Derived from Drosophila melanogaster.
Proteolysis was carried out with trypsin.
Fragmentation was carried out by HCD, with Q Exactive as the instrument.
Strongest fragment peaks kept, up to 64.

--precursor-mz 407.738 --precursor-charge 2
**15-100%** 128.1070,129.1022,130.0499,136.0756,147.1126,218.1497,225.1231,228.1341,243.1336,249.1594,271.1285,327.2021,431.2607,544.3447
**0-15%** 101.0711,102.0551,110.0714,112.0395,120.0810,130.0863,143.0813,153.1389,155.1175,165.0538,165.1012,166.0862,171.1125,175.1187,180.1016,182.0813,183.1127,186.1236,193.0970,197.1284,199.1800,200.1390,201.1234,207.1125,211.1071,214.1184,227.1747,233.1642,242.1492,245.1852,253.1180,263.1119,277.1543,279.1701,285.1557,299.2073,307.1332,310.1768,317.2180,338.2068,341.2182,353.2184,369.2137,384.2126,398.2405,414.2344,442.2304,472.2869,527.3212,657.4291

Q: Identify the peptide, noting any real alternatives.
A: [Acetyl]-DLINVAK
Match probability: 0.85

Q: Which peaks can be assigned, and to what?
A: y1-H2O 129.1022; a1 130.0499; y1-NH3 130.0863; y1 147.1126; int(VA) 171.1125; int(NV-CO) 186.1236; int(LI-CO) 199.1800; y2-H2O 200.1390; y2-NH3 201.1234; int(NV) 214.1184; y2 218.1497; int(LI) 227.1747; int(IN) 228.1341; a2 243.1336; b2-H2O 253.1180; b2 271.1285; int(NVA) 285.1557; y3-H2O 299.2073; y3 317.2180; int(INV) 327.2021; int(LIN) 341.2182; b3 384.2126; int(INVA) 398.2405; y4-NH3 414.2344; y4 431.2607; y5-NH3 527.3212; y5 544.3447; y6 657.4291

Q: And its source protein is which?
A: rRNA 2'-O-methyltransferase fibrillarin (Fib, Q9W1V3), residues 224 to 230.

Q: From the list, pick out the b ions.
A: b2 and b3.

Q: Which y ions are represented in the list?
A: y1, y2, y3, y4, y5 and y6.

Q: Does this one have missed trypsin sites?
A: Zero missed sites.